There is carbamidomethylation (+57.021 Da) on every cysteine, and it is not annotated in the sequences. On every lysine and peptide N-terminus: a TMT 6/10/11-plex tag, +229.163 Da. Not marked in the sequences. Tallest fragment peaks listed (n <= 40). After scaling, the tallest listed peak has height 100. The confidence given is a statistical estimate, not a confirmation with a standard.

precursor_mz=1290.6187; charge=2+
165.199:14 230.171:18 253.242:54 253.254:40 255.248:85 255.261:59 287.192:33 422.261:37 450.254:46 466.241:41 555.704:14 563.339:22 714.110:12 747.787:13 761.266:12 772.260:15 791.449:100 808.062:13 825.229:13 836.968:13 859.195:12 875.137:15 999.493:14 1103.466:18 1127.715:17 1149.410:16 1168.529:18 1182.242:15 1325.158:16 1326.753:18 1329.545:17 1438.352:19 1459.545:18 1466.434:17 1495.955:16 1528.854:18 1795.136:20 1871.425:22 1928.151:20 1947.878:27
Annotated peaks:
466.241,y4
1168.529,y12
287.192,b1
450.254,b2
563.339,b3
791.449,b5
422.261,a2
230.171,whole tag
Putative peptide: GYILDVSQFCGEVSGSADFSGR
How sure: very likely, 90%
Elemental formula: C109[13C]4H171N28[15N]O38S
Share of listed intensity explained: 31%
Backbone bonds with an ion: 6 of 21
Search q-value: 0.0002
Species: Mytilus galloprovincialis
Measured neutral mass: 2579.223 Da

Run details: Sample from Mytilus galloprovincialis. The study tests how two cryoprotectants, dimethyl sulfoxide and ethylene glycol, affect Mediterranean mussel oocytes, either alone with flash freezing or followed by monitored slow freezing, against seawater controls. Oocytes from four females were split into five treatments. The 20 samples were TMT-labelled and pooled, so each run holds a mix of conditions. Sample details: material: oocytes; multiplexed conditions: seawater control, DMSO 1.5 M, ethylene glycol 1.5 M, each cryoprotectant with flash freezing or monitored slow freezing; fraction: 5. Proteolysis was carried out with trypsin. The data come from LTQ Orbitrap Elite.